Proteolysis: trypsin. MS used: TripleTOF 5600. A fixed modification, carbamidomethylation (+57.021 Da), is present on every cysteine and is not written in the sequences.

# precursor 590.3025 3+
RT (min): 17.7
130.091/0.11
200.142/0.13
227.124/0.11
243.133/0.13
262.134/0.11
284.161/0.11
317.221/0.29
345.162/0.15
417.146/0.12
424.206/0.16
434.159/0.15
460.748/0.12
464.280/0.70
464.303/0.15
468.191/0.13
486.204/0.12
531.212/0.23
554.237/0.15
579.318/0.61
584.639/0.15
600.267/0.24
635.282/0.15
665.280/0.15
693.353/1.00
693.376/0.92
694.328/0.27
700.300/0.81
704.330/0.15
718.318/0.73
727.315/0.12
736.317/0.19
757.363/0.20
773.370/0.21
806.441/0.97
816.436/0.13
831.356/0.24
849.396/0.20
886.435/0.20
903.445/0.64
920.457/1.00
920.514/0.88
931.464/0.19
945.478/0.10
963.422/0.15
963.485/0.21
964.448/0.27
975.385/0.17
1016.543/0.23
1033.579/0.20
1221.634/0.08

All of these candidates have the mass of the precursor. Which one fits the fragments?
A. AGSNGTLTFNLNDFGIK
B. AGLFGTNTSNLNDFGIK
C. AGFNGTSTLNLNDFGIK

AGFNGTSTLNLNDFGIK (C). Matching b and y ions: 7 for A, 7 for B and 11 for C.

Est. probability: 99%
Assigned peaks:
- 317.221: y3
- 460.748: y8^2
- 464.280: y4
- 531.212: b6-NH3
- 579.318: y5
- 635.282: b7
- 693.353: y6
- 718.318: b8-H2O
- 736.317: b8
- 806.441: y7
- 849.396: b9
- 903.445: y8-NH3
- 1016.543: y9-NH3
- 1033.579: y9
- 1221.634: y11